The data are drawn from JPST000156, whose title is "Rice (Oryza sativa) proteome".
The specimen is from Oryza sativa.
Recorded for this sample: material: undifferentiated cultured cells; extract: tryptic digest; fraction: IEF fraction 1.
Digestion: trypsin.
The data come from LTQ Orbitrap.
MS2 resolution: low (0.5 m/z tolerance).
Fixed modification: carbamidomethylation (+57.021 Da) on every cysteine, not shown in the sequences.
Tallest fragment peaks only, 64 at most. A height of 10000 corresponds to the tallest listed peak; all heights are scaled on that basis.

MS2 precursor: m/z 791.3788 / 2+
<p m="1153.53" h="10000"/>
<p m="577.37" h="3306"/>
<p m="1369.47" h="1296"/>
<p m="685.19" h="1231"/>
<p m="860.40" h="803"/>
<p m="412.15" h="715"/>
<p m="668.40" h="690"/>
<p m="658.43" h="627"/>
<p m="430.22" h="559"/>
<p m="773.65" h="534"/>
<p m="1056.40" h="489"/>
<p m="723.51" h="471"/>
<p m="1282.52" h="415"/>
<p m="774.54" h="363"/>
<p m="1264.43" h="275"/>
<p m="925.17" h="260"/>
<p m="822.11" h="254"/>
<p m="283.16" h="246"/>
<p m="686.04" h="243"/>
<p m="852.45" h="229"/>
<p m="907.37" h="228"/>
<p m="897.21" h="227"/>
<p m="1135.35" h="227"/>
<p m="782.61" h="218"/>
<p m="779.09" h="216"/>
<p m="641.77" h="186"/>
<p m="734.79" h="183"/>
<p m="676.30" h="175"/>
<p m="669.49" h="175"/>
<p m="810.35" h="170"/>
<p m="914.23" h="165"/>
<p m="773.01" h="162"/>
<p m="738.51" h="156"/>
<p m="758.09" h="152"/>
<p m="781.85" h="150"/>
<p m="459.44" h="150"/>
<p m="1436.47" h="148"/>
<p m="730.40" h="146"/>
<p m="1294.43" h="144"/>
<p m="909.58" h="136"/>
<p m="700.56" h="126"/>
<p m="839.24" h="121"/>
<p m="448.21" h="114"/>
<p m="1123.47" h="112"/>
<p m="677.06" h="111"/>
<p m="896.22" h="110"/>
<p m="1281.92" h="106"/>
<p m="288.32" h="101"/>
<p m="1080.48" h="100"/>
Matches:
  VLCEGNGPSPPADLR	fairly confident, 90%
Calculated monoisotopic mass: 1580.7617 Da | Error: -11.8 ppm | Explained intensity: 15% | Species: Oryza sativa | Precursor neutral mass: 1580.743 Da | Order taken from the database: V1-L2, C3-G7, P8-S9, P10-R15
Identified fragments: 668.40: y6; 669.49: y6 iso1; 685.19: y13 2+; 782.61: p-H2O 2+; 852.45: y8; 897.21: b9-NH3; 1369.47: y13